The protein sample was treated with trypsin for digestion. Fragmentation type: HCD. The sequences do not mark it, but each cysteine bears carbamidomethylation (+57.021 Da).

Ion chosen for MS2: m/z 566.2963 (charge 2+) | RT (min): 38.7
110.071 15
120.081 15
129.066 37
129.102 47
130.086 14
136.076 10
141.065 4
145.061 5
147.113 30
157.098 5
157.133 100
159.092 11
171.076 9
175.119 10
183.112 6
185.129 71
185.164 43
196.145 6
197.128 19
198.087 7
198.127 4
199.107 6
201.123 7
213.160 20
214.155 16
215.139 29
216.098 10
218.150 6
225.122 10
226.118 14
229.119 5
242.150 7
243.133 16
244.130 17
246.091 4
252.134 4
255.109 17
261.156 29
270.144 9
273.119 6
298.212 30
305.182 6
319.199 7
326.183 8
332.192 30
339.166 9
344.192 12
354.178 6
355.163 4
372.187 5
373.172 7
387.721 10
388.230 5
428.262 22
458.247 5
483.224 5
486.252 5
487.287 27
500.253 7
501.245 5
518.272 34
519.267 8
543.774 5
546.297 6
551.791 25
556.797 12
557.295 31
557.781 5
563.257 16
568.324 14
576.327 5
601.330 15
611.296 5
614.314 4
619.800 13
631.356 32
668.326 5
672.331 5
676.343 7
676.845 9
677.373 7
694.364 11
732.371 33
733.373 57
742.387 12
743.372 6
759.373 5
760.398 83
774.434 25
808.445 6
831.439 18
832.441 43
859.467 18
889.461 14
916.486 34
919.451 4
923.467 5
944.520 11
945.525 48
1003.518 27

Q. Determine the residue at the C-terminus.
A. K, lysine.

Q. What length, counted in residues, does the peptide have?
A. 11 amino acid residues.

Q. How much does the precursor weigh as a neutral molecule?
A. Using (m/z − 1.00728) × 2, the mass is 1130.578 Da.

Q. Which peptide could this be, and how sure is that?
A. GASGVELWANK
ID confidence: 0.90

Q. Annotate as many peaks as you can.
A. 760.40 y6, 129.10 y1-H2O, 129.07 b2, 916.49 y8, 518.27 y4, 631.36 y5, 332.19 y3, 147.11 y1, 261.16 y2, 1003.52 y9, 859.47 y7, 244.13 y2-NH3, 255.11 b4-H2O, 130.09 y1-NH3, 344.19 a5, 742.39 y6-H2O, 159.09 imm W, 216.10 b3, 373.17 SGVE internal, 500.25 ELWA internal, 198.09 b3-H2O, 743.37 y6-NH3, 273.12 b4, 354.18 b5-H2O, 372.19 b5, 557.78 prec-NH3(2+), 501.25 y4-NH3, 483.22 b6-H2O, 614.31 b7
Further peaks fit a co-eluting peptide: AILVMNPATAK [z=2] - 185.13 b2, 218.15 y2, 298.21 b3, 319.20 y3, 487.29 y5, 601.33 y6, 732.37 y7, 831.44 y8, 944.52 y9